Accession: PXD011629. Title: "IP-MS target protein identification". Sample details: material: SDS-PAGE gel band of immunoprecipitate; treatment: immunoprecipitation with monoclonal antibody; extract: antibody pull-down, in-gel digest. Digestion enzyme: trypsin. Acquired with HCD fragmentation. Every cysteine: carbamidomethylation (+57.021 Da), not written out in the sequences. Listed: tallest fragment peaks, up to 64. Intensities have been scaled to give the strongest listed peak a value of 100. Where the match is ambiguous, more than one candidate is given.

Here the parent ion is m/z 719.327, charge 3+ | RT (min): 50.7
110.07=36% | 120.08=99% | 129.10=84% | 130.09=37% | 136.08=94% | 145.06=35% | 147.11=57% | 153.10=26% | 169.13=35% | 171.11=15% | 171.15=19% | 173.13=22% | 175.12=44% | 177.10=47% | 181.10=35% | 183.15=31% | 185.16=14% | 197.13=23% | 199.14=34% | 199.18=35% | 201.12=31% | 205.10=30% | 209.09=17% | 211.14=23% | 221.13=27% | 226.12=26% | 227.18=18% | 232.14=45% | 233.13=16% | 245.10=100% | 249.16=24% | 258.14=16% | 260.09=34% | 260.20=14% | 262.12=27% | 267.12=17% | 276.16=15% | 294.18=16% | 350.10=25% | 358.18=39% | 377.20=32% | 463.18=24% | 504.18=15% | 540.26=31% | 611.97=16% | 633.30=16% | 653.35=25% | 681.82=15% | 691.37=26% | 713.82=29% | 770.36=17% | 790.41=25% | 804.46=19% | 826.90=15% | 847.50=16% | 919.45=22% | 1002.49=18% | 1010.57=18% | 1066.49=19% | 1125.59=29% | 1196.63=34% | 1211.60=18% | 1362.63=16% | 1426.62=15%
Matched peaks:
110.07 imm. H
129.10 y1-H2O
130.09 y1-NH3
136.08 imm. Y
145.06 b2
147.11 y1
258.14 y2-H2O
260.09 b3
276.16 y2
358.18 internal PM[Oxidation]I
377.20 y3
504.18 b5
540.26 y4
653.35 y5
681.82 y11-CH4SO^2
713.82 y11^2
770.36 y12^2
790.41 y6
826.90 y13^2
919.45 y7
1002.49 y8-CH4SO
1066.49 y8
1362.63 y11-CH4SO
1426.62 y11
Match: SGDPM[Oxidation]ILSCLM[Oxidation]EHLYTEK (prob. 0.99)
PTMs: oxidation on M5 and oxidation on M11; Theoretical neutral mass: 2154.9636 Da; Explained intensity: 39%; Bonds covered: 13 of 17; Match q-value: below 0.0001; Taxon: Homo sapiens; Stretches of unproven order: S1-G2, P4-M5, S8-L10